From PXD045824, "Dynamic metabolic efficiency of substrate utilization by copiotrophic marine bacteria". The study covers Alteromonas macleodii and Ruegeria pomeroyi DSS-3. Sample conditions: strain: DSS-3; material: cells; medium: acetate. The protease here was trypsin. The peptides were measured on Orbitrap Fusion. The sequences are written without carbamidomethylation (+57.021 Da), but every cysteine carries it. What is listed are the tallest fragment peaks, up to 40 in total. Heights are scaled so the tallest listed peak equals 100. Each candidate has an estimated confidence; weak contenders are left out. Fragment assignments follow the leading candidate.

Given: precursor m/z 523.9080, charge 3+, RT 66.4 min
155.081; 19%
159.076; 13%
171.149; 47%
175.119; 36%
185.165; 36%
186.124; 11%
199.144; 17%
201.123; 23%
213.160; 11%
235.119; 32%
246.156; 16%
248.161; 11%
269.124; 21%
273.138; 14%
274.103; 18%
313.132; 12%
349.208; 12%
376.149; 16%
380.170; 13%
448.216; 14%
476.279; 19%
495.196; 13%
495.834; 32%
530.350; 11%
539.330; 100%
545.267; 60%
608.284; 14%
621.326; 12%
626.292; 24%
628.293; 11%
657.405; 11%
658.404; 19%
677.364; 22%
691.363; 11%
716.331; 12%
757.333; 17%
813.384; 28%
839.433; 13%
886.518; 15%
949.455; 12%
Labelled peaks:
y2 +RA 246.16
y4 +SD 448.22
y5 +P 545.27
y5^2 273.14
y7 +GN 716.33
y8 +P 813.38
b2 +HP 235.12
b5 +YDL 626.29
b6 +M 757.33
b3-18 380.17
b4-18 495.20
b5-18 608.28
internal PGN 269.12
internal PYD 376.15
Call: HPYDLMPGNPSDRA (confidence 99%)
Mods: none | Precursor mass error: -1.3 ppm | Share of listed intensity explained: 35% | Backbone bonds with an ion: 7 of 13 | Source protein: Glutathione S-transferase family protein (SPO2917, Q5LPD1) | Location: 199-212 | Measured neutral mass: 1568.702 Da